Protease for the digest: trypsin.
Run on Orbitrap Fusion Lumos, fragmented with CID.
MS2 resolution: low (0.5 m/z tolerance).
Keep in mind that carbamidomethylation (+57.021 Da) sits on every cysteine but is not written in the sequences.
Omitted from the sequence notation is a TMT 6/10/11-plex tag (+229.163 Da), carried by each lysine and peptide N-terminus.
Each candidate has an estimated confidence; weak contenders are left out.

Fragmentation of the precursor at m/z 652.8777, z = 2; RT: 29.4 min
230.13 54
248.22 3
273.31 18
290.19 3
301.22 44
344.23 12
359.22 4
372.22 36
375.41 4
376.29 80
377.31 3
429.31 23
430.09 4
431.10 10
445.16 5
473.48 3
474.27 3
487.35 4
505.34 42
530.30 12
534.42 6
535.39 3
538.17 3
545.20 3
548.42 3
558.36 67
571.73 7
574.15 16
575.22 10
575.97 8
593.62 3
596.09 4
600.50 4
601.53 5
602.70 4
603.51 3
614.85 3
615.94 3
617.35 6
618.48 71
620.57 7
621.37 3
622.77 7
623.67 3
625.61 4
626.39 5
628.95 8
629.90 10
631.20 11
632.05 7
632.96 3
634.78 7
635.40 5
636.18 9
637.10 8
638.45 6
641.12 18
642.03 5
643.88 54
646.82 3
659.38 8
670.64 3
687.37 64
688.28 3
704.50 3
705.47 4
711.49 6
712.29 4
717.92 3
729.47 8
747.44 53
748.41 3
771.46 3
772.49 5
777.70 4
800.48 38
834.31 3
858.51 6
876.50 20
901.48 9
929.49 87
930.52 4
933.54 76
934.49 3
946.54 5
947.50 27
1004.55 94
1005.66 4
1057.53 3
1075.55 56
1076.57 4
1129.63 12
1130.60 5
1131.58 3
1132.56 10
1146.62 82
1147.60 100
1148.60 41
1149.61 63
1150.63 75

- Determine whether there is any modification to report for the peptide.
  None.

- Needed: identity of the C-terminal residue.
  Lysine, symbol K.

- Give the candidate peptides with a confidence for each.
  AAGEELEK
ID confidence: secure, 99%

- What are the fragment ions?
  273.31	a1
301.22	b1
344.23	a2
372.22	b2
376.29	y1
377.31	y1 isotope
429.31	b3
487.35	y2-18
505.34	y2
530.30	a4
558.36	b4
600.50	y3-18
618.48	y3
643.88	prec-18(2+)
659.38	a5
687.37	b5
688.28	b5 isotope
729.47	y4-18
747.44	y4
748.41	y4 isotope
772.49	a6
800.48	b6
858.51	y5-18
876.50	y5
901.48	a7
929.49	b7
930.52	b7 isotope
933.54	y6
934.49	y6 isotope
1004.55	y7
1005.66	y7 isotope

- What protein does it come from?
  Mediator of RNA polymerase II transcription subunit 12 (MED12, Q93074), residues 1446 to 1453; the same sequence is also encoded elsewhere (other genes: 1).